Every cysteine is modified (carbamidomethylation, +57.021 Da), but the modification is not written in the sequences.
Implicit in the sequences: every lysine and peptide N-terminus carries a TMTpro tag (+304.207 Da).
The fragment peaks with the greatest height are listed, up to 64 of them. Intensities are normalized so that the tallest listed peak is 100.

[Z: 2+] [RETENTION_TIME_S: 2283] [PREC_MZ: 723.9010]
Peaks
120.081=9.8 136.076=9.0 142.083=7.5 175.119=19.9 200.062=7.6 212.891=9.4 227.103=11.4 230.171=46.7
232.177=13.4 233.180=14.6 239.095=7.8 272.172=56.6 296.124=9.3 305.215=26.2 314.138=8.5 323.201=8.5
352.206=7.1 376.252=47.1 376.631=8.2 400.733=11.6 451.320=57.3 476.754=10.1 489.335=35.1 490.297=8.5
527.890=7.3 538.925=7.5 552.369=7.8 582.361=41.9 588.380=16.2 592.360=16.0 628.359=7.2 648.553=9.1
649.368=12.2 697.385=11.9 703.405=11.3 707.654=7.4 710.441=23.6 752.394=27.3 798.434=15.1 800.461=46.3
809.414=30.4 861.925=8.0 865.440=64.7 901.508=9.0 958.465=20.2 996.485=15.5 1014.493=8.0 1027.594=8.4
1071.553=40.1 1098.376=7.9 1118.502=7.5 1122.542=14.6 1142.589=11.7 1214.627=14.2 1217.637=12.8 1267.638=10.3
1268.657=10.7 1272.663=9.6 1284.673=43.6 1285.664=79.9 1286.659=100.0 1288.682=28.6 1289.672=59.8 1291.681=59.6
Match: ALCTDMK 0.99
Modified residues: only the fixed ones | Precursor mass error: +0.5 ppm | Matched intensity: 28% | Bonds covered: 6 of 6 | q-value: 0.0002 | Species: Mus musculus | Precursor neutral mass: 1445.787 Da | Order not shown by the fragments: none
Interpreted peaks: y1 = 451.320, y2 = 582.361, y3 = 697.385, y4 = 798.434, y5 = 958.465, y6 = 1071.553, b1 = 376.252, b2 = 489.335, b3 = 649.368, b5 = 865.440, b6 = 996.485, cleaved tag = 305.215

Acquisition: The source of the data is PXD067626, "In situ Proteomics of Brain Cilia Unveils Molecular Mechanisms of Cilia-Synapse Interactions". The sample is from Mus musculus. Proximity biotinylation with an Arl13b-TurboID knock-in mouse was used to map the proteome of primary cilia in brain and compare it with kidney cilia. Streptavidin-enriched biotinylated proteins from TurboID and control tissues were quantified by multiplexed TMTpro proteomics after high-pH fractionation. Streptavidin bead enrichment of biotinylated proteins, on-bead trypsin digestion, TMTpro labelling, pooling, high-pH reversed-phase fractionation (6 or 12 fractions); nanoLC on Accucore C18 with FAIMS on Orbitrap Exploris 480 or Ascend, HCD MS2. Sample conditions: extract: streptavidin-enriched biotinylated proteins; fraction: fraction 6. The protein sample was treated with trypsin for digestion. Dissociation method: HCD.